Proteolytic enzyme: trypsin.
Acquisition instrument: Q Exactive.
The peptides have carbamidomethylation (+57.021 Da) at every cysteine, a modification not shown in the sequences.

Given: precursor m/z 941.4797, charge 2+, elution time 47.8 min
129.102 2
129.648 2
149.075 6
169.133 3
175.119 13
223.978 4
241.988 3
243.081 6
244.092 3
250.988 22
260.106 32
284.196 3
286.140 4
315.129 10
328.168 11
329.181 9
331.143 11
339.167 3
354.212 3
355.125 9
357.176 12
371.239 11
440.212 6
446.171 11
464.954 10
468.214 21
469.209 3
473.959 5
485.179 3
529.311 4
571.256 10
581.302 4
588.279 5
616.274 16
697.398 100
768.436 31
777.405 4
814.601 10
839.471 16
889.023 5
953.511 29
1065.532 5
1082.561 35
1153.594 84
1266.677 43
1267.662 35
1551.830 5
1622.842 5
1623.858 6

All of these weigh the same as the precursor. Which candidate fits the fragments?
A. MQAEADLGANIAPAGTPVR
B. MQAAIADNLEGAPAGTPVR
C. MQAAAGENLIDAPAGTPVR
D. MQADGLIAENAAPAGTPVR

D
Matches among the b and y ions: 9 for A, 9 for B, 9 for C and 15 for D.

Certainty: 99%
Assignments:
175.119  y1
371.239  y3
529.311  y5
697.398  y7
768.436  y8
839.471  y9
953.511  y10
1082.561  y11
1153.594  y12
1266.677  y13
1622.842  y17
260.106  b2
331.143  b3
446.171  b4
616.274  b6
354.212  y3-17
1065.532  y11-17
243.081  b2-17
485.179  b5-18
588.279  a6
244.092  int. EN
284.196  int. GLI
286.140  int. DGL
315.129  int. QAD
357.176  int. ADGL
1267.662  y13 iso1
1623.858  y17 iso1